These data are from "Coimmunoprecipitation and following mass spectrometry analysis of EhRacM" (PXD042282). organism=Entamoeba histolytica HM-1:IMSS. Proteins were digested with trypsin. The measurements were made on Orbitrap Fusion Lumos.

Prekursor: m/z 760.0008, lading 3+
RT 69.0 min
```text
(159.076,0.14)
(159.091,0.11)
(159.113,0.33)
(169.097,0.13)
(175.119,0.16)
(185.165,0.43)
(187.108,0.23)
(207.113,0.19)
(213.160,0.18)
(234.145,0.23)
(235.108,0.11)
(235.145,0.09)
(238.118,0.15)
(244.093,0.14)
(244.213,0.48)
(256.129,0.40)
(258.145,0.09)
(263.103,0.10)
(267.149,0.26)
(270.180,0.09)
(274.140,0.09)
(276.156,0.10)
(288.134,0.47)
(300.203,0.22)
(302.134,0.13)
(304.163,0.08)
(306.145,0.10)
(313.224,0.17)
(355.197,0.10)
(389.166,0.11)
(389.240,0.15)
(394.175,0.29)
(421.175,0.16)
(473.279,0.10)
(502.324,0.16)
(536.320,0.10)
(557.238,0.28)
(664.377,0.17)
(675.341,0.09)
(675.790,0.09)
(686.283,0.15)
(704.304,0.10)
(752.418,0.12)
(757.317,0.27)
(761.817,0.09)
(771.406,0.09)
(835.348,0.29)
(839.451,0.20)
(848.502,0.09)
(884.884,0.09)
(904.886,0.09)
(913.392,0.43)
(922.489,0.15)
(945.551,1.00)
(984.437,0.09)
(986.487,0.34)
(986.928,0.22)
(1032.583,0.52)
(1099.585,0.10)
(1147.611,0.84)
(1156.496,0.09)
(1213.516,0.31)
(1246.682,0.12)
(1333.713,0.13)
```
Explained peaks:
b2: 159.076
y2: 234.145
b3-H2O: 288.134
int FGV: 304.163
b3: 306.145
y3: 394.175
y4: 557.238
y12^2+: 675.790
y5: 686.283
y13^2+: 704.304
y6: 757.317
y14^2+: 761.817
y15^2+: 835.348
y16^2+: 884.884
y17-NH3^2+: 904.886
y17^2+: 913.392
y8: 984.437
y18^2+: 986.928
y10: 1156.496
y11: 1213.516
Possible peptides:
1) ASFFGVFDGHGGDQVAEYC[Carbamidomethyl]SK: 99%
Modified residues: carbamidomethylation on C19
Precursor mass error: +0.4 ppm
Bonds covered: 16 of 20
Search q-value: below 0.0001
Taxon: Entamoeba histolytica
Order taken from the database: A1-S2, G12-D13, Q14-V15, S20-K21
Likely co-fragmented peptide: VSSVDSPALQFITR [z=2] - y1 175.119, b2 187.108, b3 274.140, y4 536.320, y5 664.377, y7 848.502, y8 945.551, y9 1032.583, y10 1147.611, y11 1246.682, y12 1333.713